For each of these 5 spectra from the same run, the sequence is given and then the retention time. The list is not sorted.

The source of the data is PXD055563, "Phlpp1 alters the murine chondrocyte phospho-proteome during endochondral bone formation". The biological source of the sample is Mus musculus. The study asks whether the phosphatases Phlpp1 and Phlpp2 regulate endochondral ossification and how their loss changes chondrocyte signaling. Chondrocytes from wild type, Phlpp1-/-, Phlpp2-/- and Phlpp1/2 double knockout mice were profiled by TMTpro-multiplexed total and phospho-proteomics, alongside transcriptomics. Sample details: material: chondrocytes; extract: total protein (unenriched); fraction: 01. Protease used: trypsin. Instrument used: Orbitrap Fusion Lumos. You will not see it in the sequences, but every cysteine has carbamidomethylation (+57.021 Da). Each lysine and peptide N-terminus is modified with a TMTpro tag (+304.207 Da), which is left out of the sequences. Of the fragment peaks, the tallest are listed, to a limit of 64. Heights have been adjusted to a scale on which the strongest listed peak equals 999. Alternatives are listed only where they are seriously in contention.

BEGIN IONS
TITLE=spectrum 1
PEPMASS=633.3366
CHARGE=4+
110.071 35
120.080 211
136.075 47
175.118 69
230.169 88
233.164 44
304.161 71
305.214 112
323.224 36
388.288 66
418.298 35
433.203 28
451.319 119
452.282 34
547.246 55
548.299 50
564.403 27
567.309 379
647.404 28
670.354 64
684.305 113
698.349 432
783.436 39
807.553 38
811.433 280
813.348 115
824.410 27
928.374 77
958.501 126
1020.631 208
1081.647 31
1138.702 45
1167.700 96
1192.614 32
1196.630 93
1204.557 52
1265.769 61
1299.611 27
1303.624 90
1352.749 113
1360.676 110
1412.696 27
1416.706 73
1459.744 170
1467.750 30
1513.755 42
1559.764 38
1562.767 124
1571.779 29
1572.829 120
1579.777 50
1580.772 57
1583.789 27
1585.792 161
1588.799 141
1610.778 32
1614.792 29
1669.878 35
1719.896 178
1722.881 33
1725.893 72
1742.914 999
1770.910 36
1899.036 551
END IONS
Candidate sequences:
- FDMIFIVKDEHNEER | near certain, 99%
Explained peaks:
110.071	imm. H
120.080	imm. F
175.118	y1
304.161	y2
305.214	cleaved tag
433.203	y3
452.282	b1
547.246	y4
567.309	b2
647.404	int VKD
670.354	a3
684.305	y5
698.349	b3
783.436	a4
811.433	b4
813.348	y6
928.374	y7
958.501	b5
1360.676	y8
1459.744	y9
1572.829	y10
1719.896	y11
RT (min): 100.4

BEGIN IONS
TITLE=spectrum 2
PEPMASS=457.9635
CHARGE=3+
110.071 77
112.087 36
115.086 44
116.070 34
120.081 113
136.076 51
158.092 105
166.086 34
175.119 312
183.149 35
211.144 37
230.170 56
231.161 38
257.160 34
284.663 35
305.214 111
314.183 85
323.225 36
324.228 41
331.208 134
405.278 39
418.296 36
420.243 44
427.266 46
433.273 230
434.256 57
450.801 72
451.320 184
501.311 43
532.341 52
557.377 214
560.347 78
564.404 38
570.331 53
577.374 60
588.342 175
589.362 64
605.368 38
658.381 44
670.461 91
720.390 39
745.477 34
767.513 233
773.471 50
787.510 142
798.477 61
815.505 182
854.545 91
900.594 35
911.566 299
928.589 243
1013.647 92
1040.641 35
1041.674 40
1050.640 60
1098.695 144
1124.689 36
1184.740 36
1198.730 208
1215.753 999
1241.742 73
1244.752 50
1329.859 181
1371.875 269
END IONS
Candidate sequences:
- RGSPLLIGVR | near certain, 99%
Explained peaks:
112.087	imm. R-NH3
158.092	y1-NH3
175.119	y1
231.161	b1²⁺
257.160	y2-NH3
305.214	cleaved tag
314.183	y3-NH3
324.228	int PLL
331.208	y3
427.266	y4-NH3
501.311	b2-NH3
557.377	y5
577.374	a3
588.342	b3-NH3
605.368	b3
670.461	y6
767.513	y7
787.510	a5
798.477	b5-NH3
815.505	b5
854.545	y8
900.594	a6
911.566	y9
928.589	b6
1041.674	b7
1098.695	b8
1371.875	p
RT (min): 67.4

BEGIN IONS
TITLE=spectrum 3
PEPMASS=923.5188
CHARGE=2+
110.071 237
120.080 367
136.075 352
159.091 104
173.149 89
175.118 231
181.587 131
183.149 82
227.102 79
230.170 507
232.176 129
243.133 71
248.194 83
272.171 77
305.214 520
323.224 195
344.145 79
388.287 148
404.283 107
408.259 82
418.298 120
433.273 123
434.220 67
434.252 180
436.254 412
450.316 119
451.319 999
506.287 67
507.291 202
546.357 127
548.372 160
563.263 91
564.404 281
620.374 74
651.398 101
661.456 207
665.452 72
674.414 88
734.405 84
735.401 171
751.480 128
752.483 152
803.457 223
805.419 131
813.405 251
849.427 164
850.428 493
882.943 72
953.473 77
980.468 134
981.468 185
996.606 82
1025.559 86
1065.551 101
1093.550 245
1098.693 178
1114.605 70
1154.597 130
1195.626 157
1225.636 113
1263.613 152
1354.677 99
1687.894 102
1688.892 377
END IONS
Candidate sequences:
- MALDDMISTLK | near certain, 99%
Explained peaks:
305.214	cleaved tag
344.145	int LDD
408.259	a1
436.254	b1
451.319	y1
507.291	b2
564.404	y2
620.374	b3
665.452	y3
735.401	b4
752.483	y4
850.428	b5
953.473	a6
981.468	b6
996.606	y6
Probable co-eluting peptide: QLQEFSSAIEEYNSALAEK [z=3] - b2 546.357, y3 651.398, b3 674.414, b4 803.457, b8 1195.626
RT (min): 112.8

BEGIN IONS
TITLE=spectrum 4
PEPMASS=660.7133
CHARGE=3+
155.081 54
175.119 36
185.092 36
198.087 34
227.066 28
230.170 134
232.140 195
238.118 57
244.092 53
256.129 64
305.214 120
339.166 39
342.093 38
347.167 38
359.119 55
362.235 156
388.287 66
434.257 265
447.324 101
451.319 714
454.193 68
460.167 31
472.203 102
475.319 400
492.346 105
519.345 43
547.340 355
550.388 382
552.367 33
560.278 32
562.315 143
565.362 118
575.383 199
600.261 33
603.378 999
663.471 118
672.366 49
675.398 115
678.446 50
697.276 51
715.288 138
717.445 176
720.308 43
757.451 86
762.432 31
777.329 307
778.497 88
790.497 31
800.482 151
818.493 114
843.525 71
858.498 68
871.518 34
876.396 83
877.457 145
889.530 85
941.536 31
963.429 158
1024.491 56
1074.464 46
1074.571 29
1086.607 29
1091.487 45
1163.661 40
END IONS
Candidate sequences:
- GLQPGTTDQDLVK | near certain, 99%
Explained peaks:
155.081	int PG
238.118	int PGT-H2O
244.092	int DQ
256.129	int PGT
305.214	cleaved tag
359.119	int DQD
362.235	b1
447.324	a2
451.319	y1
460.167	int TDQD
472.203	int DQDL
475.319	b2
550.388	y2
575.383	a3
600.261	int PGTTDQ
603.378	b3
663.471	y3
757.451	b5
778.497	y4
858.498	b6
889.530	y5-NH3
941.536	b7-H2O
1074.571	b8
RT (min): 72.5

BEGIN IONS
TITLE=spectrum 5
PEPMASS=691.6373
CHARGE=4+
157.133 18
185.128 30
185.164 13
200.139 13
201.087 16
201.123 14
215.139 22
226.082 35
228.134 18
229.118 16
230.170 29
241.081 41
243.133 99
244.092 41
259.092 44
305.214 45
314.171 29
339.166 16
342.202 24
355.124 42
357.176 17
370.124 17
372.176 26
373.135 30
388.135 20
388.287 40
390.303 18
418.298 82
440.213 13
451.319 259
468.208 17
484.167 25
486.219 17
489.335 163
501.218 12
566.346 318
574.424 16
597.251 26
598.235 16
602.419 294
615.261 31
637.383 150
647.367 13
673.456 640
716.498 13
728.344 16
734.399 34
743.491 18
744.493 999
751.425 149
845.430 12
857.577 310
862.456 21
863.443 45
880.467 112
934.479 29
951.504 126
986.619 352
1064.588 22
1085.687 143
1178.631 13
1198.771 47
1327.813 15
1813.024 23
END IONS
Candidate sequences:
- IAIAALEVLEEENLAENADK | near certain, 99%
Explained peaks:
157.133	int AI-CO
185.128	int AI
200.139	int NL-CO
201.087	int AE
201.123	int EV-CO
215.139	int LE-CO
226.082	int EN-H2O
228.134	int NL
229.118	int EV
241.081	int EE-H2O
243.133	int LE
244.092	int EN
259.092	int EE
305.214	cleaved tag
314.171	int ALE
339.166	int ENL-H2O
342.202	int LEV
355.124	int EEN-H2O
357.176	int ENL
370.124	int EEE-H2O
372.176	int LEE
373.135	int EEN
388.135	int EEE
390.303	a1
418.298	b1
451.319	y1
486.219	int EENL
489.335	b2
501.218	int LEEE
566.346	y2
574.424	a3
602.419	b3
637.383	y3
673.456	b4
716.498	a5
734.399	y4-NH3
744.493	b5
751.425	y4
857.577	b6
862.456	y5-H2O
863.443	y5-NH3
880.467	y5
934.479	y6-NH3
951.504	y6
986.619	b7
1064.588	y7
1085.687	b8
1178.631	y8
1198.771	b9
1327.813	b10
1813.024	b14
RT (min): 129.2